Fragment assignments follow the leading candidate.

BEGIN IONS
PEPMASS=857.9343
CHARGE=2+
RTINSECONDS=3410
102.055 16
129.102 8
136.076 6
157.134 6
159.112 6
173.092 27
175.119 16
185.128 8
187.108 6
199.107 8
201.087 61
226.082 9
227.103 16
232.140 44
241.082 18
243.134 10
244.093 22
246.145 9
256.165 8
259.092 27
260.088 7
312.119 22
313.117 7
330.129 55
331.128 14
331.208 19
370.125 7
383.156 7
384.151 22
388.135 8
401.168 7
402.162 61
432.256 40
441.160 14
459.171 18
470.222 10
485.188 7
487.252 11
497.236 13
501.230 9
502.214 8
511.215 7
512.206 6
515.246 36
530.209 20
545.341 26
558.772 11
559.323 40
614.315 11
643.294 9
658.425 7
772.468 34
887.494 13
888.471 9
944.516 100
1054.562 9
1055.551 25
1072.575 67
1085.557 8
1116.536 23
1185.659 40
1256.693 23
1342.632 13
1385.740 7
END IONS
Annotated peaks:
175.119,y1 +R
232.140,y2 +G
331.208,y3 +V
432.256,y4 +T
545.341,y5 +L
658.425,y6 +I
772.468,y7 +N
887.494,y8 +D
944.516,y9 +G
1072.575,y10 +Q
1185.659,y11 +L
1256.693,y12 +A
1385.740,y13 +E
201.087,b2 +AE
330.129,b3 +E
459.171,b4 +E
530.209,b5 +A
643.294,b6 +L
1054.562,y10-H2O
1055.551,y10-NH3
312.119,b3-H2O
441.160,b4-H2O
173.092,a2
502.214,a5
157.134,AL-CO internal
185.128,AL internal
241.082,EE-H2O internal
259.092,EE internal
370.125,EEE-H2O internal
388.135,EEE internal
102.055,immonium E
Assignment: AEEEALQGDNILTVGR
Certainty: firm
Lower-ranked matches: none close
Precursor error: +0.4 ppm
Backbone bonds with an ion: 14 of 15
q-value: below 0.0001
Source protein: Phosphatidylinositol 5-phosphate 4-kinase, isoform A (PIP4K, Q8SXX1)
Organism: Drosophila melanogaster
Measured neutral mass: 1713.854 Da
Residues whose order the peaks leave open: A1-E2

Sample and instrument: The sample was sourced from Drosophila melanogaster. The enzyme used for digestion was trypsin. Fragment spectra were generated by HCD and measured on Q Exactive.